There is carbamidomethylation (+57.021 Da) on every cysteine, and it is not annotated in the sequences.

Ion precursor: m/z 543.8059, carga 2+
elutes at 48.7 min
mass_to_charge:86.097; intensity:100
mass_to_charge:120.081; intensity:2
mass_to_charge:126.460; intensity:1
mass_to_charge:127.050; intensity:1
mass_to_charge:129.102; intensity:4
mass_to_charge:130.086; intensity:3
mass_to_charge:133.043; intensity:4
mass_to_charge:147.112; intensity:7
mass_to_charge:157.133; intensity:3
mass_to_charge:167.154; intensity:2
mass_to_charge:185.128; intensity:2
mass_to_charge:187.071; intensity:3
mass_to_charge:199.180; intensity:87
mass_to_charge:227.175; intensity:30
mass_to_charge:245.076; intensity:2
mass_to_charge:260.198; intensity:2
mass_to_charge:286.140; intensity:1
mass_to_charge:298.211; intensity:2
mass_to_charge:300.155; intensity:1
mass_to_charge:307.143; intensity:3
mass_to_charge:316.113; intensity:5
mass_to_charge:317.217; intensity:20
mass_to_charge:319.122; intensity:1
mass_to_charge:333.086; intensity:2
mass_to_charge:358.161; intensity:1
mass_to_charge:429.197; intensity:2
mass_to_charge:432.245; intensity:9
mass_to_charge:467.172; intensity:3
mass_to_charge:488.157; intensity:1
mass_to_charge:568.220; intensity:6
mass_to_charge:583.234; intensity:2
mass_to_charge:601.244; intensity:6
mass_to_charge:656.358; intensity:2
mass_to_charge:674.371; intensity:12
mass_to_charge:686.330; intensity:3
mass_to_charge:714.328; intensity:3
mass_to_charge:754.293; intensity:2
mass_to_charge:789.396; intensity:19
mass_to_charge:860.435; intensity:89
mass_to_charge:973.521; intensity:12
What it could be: {"LLADEIDGIK": "99%"}
Modifications: none
Calculated monoisotopic mass: 1085.5968 Da
Matched intensity: 91%
Bond coverage: 8 of 9
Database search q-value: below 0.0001
Protein match: Rieske domain-containing protein (SMACR_07575, A0A8S8ZZE5)
Order not fixed by the main ion series: E5-I6
Matched peaks: immonium L/I = 86.10; y1-H2O = 129.10; y1-NH3 = 130.09; y1 = 147.11; internal LA-CO = 157.13; internal LA = 185.13; internal AD = 187.07; a2 = 199.18; b2 = 227.18; internal DE = 245.08; y2 = 260.20; internal IDG = 286.14; b3 = 298.21; internal LAD = 300.16; internal ADE = 316.11; y3 = 317.22; internal DEI = 358.16; internal LADE = 429.20; y4 = 432.25; y6-H2O = 656.36; y6 = 674.37; y7 = 789.40; y8 = 860.44; y9 = 973.52

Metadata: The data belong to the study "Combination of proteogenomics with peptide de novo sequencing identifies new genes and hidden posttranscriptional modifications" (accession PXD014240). Sample origin: Sordaria macrospora. Proteolytic enzyme: trypsin.